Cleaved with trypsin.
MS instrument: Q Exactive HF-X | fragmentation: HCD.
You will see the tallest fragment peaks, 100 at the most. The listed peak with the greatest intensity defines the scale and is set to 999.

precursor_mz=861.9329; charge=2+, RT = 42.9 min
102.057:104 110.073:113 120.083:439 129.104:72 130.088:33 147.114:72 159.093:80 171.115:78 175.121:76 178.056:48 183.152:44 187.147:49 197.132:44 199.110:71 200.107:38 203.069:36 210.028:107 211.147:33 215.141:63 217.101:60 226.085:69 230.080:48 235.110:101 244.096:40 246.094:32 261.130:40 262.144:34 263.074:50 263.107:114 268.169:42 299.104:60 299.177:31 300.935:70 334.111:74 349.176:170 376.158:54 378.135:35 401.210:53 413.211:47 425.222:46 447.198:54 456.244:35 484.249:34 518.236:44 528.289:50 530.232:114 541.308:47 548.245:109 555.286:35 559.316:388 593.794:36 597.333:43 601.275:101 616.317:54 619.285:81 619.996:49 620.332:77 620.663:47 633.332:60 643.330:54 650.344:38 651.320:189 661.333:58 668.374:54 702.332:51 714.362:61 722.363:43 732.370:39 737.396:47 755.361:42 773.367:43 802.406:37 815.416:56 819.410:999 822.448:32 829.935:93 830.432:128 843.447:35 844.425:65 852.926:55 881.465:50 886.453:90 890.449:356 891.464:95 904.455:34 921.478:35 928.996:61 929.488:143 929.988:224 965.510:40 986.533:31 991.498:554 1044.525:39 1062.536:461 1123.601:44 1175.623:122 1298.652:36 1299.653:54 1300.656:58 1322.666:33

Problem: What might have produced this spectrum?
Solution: LTADM[Oxidation]LATAPAPESYR
ID confidence: 99%

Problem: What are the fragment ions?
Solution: [(102.057, "immonium E"), (175.121, "y1"), (187.147, "a2"), (197.132, "b2-H2O"), (215.141, "b2"), (268.169, "b3-H2O"), (334.111, "ADM[Oxidation] internal"), (376.158, "DM[Oxidation]L internal"), (401.210, "b4"), (425.222, "y3"), (447.198, "ADM[Oxidation]L internal"), (484.249, "b5-CH4SO"), (530.232, "b5-H2O"), (548.245, "b5"), (597.333, "b6-CH4SO"), (633.332, "a6"), (651.320, "y5"), (661.333, "b6"), (668.374, "b7-CH4SO"), (714.362, "b7-H2O"), (722.363, "y6"), (732.370, "b7"), (815.416, "b8-H2O"), (819.410, "y7"), (829.935, "precursor-CH4SO++"), (830.432, "precursor-CH4SO++ M+1"), (852.926, "precursor-H2O++"), (886.453, "b9-H2O"), (890.449, "y8"), (904.455, "b9"), (991.498, "y9"), (1044.525, "y10-H2O"), (1062.536, "y10"), (1175.623, "y11"), (1298.652, "b13"), (1299.653, "b13 M+1"), (1300.656, "b13 M+2"), (1322.666, "y12")]

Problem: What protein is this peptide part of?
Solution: GTPase Obg (obg, A0ABP2B6T7, Leuconostoc gasicomitatum), residues 330 to 345 (not unique: other genes encoding it, 2).